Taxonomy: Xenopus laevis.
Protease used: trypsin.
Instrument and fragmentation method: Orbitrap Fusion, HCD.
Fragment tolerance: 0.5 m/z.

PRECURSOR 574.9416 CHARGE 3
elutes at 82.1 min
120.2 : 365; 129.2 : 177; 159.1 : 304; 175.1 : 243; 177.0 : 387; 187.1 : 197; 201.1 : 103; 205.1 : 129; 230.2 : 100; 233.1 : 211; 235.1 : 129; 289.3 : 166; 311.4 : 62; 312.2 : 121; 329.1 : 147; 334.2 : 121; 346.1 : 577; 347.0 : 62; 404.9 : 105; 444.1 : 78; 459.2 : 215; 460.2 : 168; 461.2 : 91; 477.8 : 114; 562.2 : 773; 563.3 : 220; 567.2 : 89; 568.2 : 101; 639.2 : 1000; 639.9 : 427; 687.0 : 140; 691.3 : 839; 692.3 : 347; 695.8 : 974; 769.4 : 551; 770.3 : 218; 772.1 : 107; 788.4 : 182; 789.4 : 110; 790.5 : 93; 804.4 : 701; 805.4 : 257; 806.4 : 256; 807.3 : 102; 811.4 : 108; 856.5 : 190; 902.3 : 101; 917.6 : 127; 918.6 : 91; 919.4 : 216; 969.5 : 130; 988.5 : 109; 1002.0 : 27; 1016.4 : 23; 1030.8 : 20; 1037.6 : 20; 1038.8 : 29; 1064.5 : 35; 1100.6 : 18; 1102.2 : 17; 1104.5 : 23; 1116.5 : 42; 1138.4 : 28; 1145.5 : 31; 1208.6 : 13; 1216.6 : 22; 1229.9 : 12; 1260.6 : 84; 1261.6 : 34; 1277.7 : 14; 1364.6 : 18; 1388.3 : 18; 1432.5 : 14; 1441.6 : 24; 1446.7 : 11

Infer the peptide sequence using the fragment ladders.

From precursor m/z 574.9416 and charge 3+, the neutral mass comes to 1721.803 Da.

The y ions, taken from the C-terminus, build up from water plus a proton (19.018):
y1 175.1: +156.1 = R
y2 289.3: +114.2 = N
y3 346.1: +56.8 = G
y4 459.2: +113.1 = L/I
y5 562.2: +103.0 = C
y6 691.3: +129.1 = E
y7 804.4: +113.1 = L/I
y8 917.6: +113.2 = L/I
y9 988.5: +70.9 = A
y10 1116.5: +128.0 = K/Q
Step from the last y ion to MH+: 606.3 = an open gap

With a proton (1.007) as the starting point, the b ladder from the N-terminus reads:
b2 205.1: +204.1 = a gap that could be C + T, or F + G, or G + M(+15.99)
b 919.4: +714.3 = an open gap

Between the cleavages of b 205.1 and y 1116.5, by the precursor mass: 402.2 = an open gap

Sequence with mass gaps: (204.1 Da)(402.2 Da)(K/Q)ALLECLGNR. Any L could be I.

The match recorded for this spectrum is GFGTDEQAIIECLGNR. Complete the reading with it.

Gap 204.1 -> GF (204.090)
Gap 402.2 -> GTDE (402.139)
Calculated mass 1721.804 Da; observed 1721.803 Da.

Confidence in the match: 99%
Annotated peaks: 120.2 (Imm-F), 175.1 (y1), 177.0 (a2), 187.1 (b2-18), 205.1 (b2), 230.2 (y4^2+), 289.3 (y2), 329.1 (y3-17), 346.1 (y3), 459.2 (y4), 562.2 (y5), 563.3 (y5 iso1), 691.3 (y6), 692.3 (y6 iso1), 804.4 (y7), 805.4 (y7 iso1), 917.6 (y8), 918.6 (y8 iso1), 919.4 (b9), 988.5 (y9), 1116.5 (y10)